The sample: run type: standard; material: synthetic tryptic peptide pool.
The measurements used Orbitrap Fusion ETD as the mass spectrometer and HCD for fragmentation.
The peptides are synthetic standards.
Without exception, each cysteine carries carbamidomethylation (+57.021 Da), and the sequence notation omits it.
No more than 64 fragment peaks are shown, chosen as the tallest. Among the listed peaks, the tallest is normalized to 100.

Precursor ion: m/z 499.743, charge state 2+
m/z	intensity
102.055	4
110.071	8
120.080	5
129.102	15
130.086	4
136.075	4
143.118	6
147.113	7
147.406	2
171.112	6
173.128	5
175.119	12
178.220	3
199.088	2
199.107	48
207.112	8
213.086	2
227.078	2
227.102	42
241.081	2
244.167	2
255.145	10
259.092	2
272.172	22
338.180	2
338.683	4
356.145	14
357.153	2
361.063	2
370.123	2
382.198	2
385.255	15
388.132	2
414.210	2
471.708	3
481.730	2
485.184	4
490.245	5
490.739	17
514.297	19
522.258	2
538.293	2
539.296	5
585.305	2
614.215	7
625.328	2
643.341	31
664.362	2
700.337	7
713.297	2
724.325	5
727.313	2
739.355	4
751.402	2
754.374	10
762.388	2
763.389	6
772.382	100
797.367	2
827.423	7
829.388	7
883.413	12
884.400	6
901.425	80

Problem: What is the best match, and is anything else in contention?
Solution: PEEEEIPR [99%]

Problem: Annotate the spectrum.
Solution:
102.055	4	E immonium
110.071	8	?
120.080	5	?
129.102	15	?
130.086	4	?
136.075	4	?
143.118	6	?
147.113	7	?
147.406	2	?
171.112	6	?
173.128	5	?
175.119	12	y(1)
178.220	3	?
199.088	2	?
199.107	48	a(2)
207.112	8	?
213.086	2	?
227.078	2	?
227.102	42	b(2)
241.081	2	int(EE-H2O)
244.167	2	?
255.145	10	y(2)-NH3
259.092	2	int(EE)
272.172	22	y(2)
338.180	2	?
338.683	4	?
356.145	14	b(3)
357.153	2	b(3) isotope
361.063	2	?
370.123	2	int(EEE-H2O)
382.198	2	?
385.255	15	y(3)
388.132	2	int(EEE)
414.210	2	?
471.708	3	?
481.730	2	?
485.184	4	b(4)
490.245	5	?
490.739	17	precursor-H2O++
514.297	19	y(4)
522.258	2	?
538.293	2	?
539.296	5	?
585.305	2	?
614.215	7	?
625.328	2	y(5)-H2O
643.341	31	y(5)
664.362	2	?
700.337	7	?
713.297	2	?
724.325	5	?
727.313	2	b(6)
739.355	4	?
751.402	2	?
754.374	10	y(6)-H2O
762.388	2	?
763.389	6	?
772.382	100	y(6)
797.367	2	?
827.423	7	?
829.388	7	?
883.413	12	y(7)-H2O
884.400	6	y(7)-NH3
901.425	80	y(7)

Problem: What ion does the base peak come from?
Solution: Ion: y(6). m/z: 772.382. Corresponds to the last 6 residues (EEEIPR), charge 1+.